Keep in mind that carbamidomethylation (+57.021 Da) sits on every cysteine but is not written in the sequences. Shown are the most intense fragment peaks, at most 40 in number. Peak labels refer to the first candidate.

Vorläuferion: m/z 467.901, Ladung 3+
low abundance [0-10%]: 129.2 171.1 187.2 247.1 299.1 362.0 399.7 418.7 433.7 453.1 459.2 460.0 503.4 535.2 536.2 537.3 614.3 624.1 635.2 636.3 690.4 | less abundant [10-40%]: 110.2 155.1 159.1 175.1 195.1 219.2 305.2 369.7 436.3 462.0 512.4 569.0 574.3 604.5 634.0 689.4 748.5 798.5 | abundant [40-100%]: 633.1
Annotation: [(110.2, "immonium H"), (175.1, "y1"), (195.1, "b2"), (305.2, "y4²⁺"), (369.7, "y5²⁺"), (436.3, "b5"), (462.0, "p-H2O³⁺"), (503.4, "y8-H2O²⁺"), (512.4, "y8²⁺"), (535.2, "b6"), (569.0, "y9²⁺"), (604.5, "y10²⁺"), (614.3, "b11²⁺"), (633.1, "y11²⁺")]
Leading candidate: HGALGVEEYRDR
ID confidence: 0.99
Competing matches: none found
Mods: none
Calculated monoisotopic mass: 1400.6797 Da
Intensity explained: 54%
Backbone bonds with an ion: 9 of 11
Organism: Methylorubrum extorquens
Residues the ladder does not order: Y9-D11

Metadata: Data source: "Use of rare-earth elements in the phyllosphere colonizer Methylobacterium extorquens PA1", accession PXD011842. Organism: Methylorubrum extorquens PA1. Recorded for this sample: strain: PA1; material: bacterial cells; setting: in planta (Arabidopsis thaliana phyllosphere). The enzyme used for digestion was trypsin. Tandem mass spectra were obtained on Orbitrap Fusion by means of HCD fragmentation. The fragment scans are low resolution (about ±0.5 m/z).